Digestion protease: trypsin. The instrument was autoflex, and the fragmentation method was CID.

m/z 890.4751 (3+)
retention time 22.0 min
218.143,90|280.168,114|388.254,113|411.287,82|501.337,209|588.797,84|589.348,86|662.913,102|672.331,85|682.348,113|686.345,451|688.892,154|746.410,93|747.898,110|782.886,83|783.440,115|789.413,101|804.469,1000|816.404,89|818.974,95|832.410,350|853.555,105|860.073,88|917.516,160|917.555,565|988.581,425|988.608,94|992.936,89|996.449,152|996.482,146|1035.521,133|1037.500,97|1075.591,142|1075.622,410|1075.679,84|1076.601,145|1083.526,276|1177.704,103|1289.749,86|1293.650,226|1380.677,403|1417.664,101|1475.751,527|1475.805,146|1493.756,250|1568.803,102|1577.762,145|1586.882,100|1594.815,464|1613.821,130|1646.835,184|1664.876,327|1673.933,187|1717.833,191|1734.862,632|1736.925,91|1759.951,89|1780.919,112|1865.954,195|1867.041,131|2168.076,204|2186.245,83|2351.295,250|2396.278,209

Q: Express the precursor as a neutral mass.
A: 2668.403 Da, where the mass equals 3 times (m/z − 1.00728).

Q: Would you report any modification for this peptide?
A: Yes. Modification entry: oxidation on M19.

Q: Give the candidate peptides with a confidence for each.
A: SKENNIFYSPISITSALGM(+15.99)VLLGAK (confident, 99%)

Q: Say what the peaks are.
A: y4 (388.254); y5 (501.337); y8 (804.469); y9 (917.555); y10 (988.581); y11 (1075.622); y13 (1289.749); y14²⁺ (688.892); y17 (1673.933); b6 (686.345); b8 (996.482); b9 (1083.526); b11 (1293.650); b12 (1380.677); b13 (1493.756); b14 (1594.815); b17 (1865.954); b19²⁺ (1035.521); y9-CH4SO (853.555); b7-NH3 (816.404); b13-H2O (1475.751); b14-NH3 (1577.762); b15-H2O²⁺ (832.410); b16-H2O (1734.862)